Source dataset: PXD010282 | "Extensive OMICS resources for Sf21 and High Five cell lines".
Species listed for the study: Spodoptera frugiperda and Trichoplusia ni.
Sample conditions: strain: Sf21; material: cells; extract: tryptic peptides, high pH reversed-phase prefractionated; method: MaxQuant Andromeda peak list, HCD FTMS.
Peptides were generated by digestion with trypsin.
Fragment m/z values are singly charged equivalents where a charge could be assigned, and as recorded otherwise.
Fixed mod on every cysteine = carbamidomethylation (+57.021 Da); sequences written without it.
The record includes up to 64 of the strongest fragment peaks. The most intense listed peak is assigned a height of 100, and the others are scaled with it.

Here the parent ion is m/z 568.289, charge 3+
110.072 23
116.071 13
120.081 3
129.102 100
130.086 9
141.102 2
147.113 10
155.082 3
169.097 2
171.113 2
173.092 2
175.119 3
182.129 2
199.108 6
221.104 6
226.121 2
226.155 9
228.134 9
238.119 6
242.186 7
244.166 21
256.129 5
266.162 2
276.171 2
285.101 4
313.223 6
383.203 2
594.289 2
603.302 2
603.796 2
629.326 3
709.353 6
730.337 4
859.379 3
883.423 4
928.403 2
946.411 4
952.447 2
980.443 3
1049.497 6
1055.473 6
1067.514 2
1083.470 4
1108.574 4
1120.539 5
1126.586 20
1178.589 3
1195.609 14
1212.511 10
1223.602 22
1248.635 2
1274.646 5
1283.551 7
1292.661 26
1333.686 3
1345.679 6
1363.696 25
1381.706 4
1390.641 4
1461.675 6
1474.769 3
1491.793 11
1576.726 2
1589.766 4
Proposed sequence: IKAPS(+79.97)PEREENKPK (prob. 95%)
Molecular formula: C70H120N21O26P
Theoretical neutral mass: 1701.8451 Da
Backbone bonds with an ion: 6 of 13
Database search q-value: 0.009
Peak assignments: 129.10 is y1-H2O; 1292.66 is y11-H3PO4; 1363.70 is y12-H3PO4; 244.17 is y2; 1126.59 is y9; 1195.61 is y10-H3PO4; 1491.79 is y13-H3PO4; 147.11 is y1; 130.09 is y1-NH3; 226.16 is y2-H2O; 242.19 is b2; 1461.68 is y12; 313.22 is b3; 1108.57 is y9-H2O; 1390.64 is y11; 1589.77 is y13; 383.20 is internal PER